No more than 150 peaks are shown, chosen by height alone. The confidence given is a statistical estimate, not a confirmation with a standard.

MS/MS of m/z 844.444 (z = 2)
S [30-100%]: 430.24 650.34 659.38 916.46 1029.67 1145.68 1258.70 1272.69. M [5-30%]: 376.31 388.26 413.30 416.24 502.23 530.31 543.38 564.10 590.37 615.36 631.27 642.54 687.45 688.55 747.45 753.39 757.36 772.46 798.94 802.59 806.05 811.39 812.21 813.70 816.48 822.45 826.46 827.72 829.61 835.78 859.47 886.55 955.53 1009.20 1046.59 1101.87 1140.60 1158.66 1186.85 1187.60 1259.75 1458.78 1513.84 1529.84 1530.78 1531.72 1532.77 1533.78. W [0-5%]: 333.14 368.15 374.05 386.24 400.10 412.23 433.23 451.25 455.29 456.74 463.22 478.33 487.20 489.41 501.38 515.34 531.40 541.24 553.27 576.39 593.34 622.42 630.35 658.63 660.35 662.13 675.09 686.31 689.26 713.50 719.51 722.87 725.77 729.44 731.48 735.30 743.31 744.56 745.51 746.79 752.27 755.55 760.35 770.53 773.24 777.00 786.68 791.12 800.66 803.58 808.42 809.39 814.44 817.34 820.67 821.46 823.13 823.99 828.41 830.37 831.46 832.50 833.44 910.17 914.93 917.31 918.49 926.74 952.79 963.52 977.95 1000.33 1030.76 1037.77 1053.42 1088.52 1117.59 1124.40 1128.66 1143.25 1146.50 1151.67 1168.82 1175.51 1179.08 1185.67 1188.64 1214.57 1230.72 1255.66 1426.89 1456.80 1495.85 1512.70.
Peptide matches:
- [TMT6plex]-WNELGGC[Carbamidomethyl]VIPTGR (0.99)
Modifications: a TMT 6/10/11-plex tag on the N-terminus and carbamidomethylation on C7 | Elemental formula: C71[13C]4H119N20[15N]O21S | Share of listed intensity explained: 50% | Cleavages seen: 12 of 12 | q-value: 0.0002 | Protein: Polyphosphoinositide phosphatase (FIG4, Q92562) | Protein's organism: Homo sapiens | Observed mass: 1686.873 Da | Order taken from the database: none
Assignments: [(333.14, "y3"), (388.26, "a1"), (412.23, "y4-H2O"), (413.30, "y4-NH3"), (416.24, "b1"), (430.24, "y4"), (530.31, "b2"), (531.40, "b2 M+1"), (543.38, "y5"), (631.27, "a3"), (659.38, "b3"), (660.35, "b3 M+1"), (744.56, "a4"), (772.46, "b4"), (811.39, "b5-H2O"), (829.61, "b5"), (835.78, "parent-H2O^2"), (859.47, "y8"), (886.55, "b6"), (916.46, "y9"), (917.31, "y9 M+1"), (1029.67, "y10"), (1030.76, "y10 M+1"), (1046.59, "b7"), (1128.66, "b8-NH3"), (1140.60, "y11-H2O"), (1145.68, "b8"), (1146.50, "b8 M+1"), (1158.66, "y11"), (1255.66, "y12-NH3"), (1258.70, "b9"), (1259.75, "b9 M+1"), (1272.69, "y12"), (1456.80, "b11"), (1495.85, "b12-H2O"), (1513.84, "b12")]

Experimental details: The sample was sourced from Homo sapiens. The sample: run type: fraction series; strain: Jurkat; material: cells; health: T-cell acute lymphoblastic leukemia cell line; time: 4 hours; tmt channels: vehicle (DMSO) x3, ALV1 1 µM, ALV2 1 µM; fraction: 23. The proteins underwent trypsin digestion. Data were collected with CID fragmentation on Orbitrap Fusion Lumos. Fragment tolerance: 0.5 m/z.